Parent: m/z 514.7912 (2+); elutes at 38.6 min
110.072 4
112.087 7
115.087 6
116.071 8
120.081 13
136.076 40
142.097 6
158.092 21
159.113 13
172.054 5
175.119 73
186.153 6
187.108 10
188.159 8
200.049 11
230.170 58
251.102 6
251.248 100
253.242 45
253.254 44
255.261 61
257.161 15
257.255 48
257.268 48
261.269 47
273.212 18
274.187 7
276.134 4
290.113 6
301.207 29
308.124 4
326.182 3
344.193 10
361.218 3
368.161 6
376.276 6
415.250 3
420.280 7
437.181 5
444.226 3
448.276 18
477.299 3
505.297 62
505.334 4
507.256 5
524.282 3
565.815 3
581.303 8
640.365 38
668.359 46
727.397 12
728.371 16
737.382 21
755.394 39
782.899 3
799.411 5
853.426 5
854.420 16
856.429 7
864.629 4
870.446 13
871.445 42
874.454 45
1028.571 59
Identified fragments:
| m/z | ion |
|---|---|
| 175.119 | y1+ |
| 274.187 | y2+ |
| 361.218 | y3+ |
| 524.282 | y4+ |
| 581.303 | y5+ |
| 728.371 | y6+ |
| 301.207 | b1+ |
| 448.276 | b2+ |
| 505.297 | b3+ |
| 668.359 | b4+ |
| 755.394 | b5+ |
| 158.092 | y1-NH3+ |
| 257.161 | y2-NH3+ |
| 344.193 | y3-NH3+ |
| 507.256 | y4-NH3+ |
| 737.382 | b5-H2O+ |
| 273.212 | a1+ |
| 420.280 | a2+ |
| 477.299 | a3+ |
| 640.365 | a4+ |
| 727.397 | a5+ |
| 1028.571 | precursor+ |
| 290.113 | internal GYS-H2O |
| 308.124 | internal GYS |
| 368.161 | internal FGY |
| 112.087 | R-NH3 immonium |
| 120.081 | F immonium |
| 136.076 | Y immonium |
| 230.170 | tag ion |
Rank 1: [TMT6plex]-AFGYSVR
Confidence: firm
Chemical formula: C45[13C]4H74N11[15N]O12 | Monoisotopic mass: 1027.5654 Da | Explained intensity: 50% | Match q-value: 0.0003 | Organism: Pisum sativum | Neutral mass: 1027.568 Da | Residues whose order the peaks leave open: none

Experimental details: The sample is from Lathyrus oleraceus subsp. oleraceus. Sample details: material: seed protein isolate. Peptides were produced with trypsin as the protease. Which instrument? Q Exactive.